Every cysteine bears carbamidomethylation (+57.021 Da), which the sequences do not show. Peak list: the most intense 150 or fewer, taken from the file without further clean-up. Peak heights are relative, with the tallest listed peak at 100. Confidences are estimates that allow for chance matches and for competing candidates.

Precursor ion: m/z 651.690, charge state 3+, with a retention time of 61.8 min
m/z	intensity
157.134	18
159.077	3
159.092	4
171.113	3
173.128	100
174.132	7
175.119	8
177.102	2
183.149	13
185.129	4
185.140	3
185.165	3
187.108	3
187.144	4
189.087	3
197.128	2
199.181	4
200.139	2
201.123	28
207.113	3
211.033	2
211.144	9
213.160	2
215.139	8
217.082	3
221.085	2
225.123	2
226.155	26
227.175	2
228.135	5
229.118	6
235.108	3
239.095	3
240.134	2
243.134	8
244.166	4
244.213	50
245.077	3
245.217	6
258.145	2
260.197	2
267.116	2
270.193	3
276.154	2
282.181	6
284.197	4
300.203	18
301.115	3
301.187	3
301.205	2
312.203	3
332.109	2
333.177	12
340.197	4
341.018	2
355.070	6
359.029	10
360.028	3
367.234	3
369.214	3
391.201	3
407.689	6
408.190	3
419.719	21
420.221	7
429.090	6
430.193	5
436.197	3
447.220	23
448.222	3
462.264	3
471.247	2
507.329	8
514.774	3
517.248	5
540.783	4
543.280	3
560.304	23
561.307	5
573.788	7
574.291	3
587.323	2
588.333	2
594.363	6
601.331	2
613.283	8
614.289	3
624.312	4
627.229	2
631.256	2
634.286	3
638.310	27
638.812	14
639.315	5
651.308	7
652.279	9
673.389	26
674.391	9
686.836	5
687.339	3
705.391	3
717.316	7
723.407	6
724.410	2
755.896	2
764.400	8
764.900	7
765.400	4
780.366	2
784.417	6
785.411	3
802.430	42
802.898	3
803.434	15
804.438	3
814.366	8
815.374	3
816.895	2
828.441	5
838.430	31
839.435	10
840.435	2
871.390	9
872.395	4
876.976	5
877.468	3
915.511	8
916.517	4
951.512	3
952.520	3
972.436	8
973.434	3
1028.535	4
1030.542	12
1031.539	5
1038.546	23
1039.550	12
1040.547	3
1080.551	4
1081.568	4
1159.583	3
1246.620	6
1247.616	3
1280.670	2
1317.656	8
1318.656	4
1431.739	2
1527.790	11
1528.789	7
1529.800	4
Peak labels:
276.154,y2+ +EK
333.177,y3+ +G
447.220,y4+ +N
560.304,y5+ +I
673.389,y6+ +L
802.430,y7+ +E
915.511,y8+ +I
1030.542,y9+ +D
1159.583,y10+ +E
1246.620,y11+ +S
1317.656,y12+ +A
1527.790,y14+ +PI
764.400,y14++
828.441,y15++ +K
876.976,y16++ +P
201.123,b2+ +SI
462.264,b9++
1038.546,b10+ +D
1280.670,b12+ +IE
258.145,y2-H2O+
430.193,y4-NH3+
543.280,y5-NH3+
784.417,y7-H2O+
173.128,a2+
157.134,internal IA-CO
159.077,internal AS
183.149,internal IP-CO
185.129,internal IA
189.087,internal SE-CO
199.181,internal LI-CO
200.139,internal IN-CO
211.144,internal IP
215.139,internal IE-CO
217.082,internal SE
225.123,internal IE-H2O
226.155,internal PK
227.175,internal LI
228.135,internal IN
229.118,internal DI
243.134,internal IE
245.077,internal ED
282.181,internal PIA
301.115,internal NGE
332.109,internal SED
369.214,internal PIAS
471.247,internal DIEL
507.329,internal PKPIA
594.363,internal PKPIAS
613.283,internal PIASED
174.132,a2+ iso1
448.222,y4+ iso1
561.307,y5+ iso1
614.289,internal PIASED iso1
674.391,y6+ iso1
764.900,y14++ iso1
765.400,y14++ iso2
803.434,y7+ iso1
804.438,y7+ iso2
916.517,y8+ iso1
1031.539,y9+ iso1
1039.550,b10+ iso1
1040.547,b10+ iso2
1247.616,y11+ iso1
1318.656,y12+ iso1
1528.789,y14+ iso1
1529.800,y14+ iso2
Candidate peptides:
  SIPKPIASEDIELINGEK, 99%
Modified residues: none; Molecular formula: C86H145N21O30; Share of listed intensity explained: 57%; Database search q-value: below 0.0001; Source protein: Protein phosphatase, putative (EHI_019610, B1N4N2); Taxon: Entamoeba histolytica; Precursor neutral mass: 1952.048 Da

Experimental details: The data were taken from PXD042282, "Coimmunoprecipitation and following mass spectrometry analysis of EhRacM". Sample: Entamoeba histolytica HM-1:IMSS. The study asks which proteins bind the Rho small GTPase EhRacM, a negative regulator of macropinocytosis in Entamoeba histolytica. HA-tagged EhRacM and an empty HA vector (mock) were expressed in trophozoites, crosslinked, and immunoprecipitated with anti-HA. Three independent co-IP pairs were analysed by shotgun proteomics. Recorded for this sample: strain: HM-1:IMSS; material: trophozoites; genotype: HA-EhRacM overexpression; treatment: DSP crosslinking; medium: BIS medium; extract: anti-HA co-immunoprecipitation eluate. Proteolytic enzyme: trypsin. The mass spectrometer was Orbitrap Fusion Lumos.